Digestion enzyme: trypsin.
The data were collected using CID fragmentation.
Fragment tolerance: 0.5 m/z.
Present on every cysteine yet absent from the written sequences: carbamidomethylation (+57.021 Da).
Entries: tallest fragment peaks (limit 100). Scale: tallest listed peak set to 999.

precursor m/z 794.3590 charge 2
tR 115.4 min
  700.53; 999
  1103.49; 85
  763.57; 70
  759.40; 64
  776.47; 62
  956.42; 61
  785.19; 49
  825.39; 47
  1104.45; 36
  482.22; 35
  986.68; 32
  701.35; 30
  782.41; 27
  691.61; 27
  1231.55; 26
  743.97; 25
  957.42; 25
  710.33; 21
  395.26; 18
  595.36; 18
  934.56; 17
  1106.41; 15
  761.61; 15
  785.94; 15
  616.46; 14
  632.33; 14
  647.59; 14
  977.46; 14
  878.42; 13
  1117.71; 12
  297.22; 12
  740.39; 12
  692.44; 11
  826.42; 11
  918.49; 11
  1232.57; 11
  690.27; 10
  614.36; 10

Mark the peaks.
  395.26 y3
  482.22 y4
  595.36 y5
  710.33 y6
  825.39 y7
  956.42 y8
  1103.49 y9
  1231.55 y10
  700.53 y12 2+
  743.97 y13 2+
  632.33 b6
  878.42 b8
  826.42 y7 isotope
  957.42 y8 isotope
  1104.45 y9 isotope

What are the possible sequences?
TSPAQFMDDISGYR (99%)

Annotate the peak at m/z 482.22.
That's y4 at m/z 482.22, in other words the last 4 residues (SGYR), charge 1+.

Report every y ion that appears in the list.
y3, y4, y5, y6, y7, y8, y9, y10, y12 and y13.

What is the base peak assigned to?
m/z 700.53 is identified as y12 2+, representing the last 12 residues (PAQFMDDISGYR), charge 2+.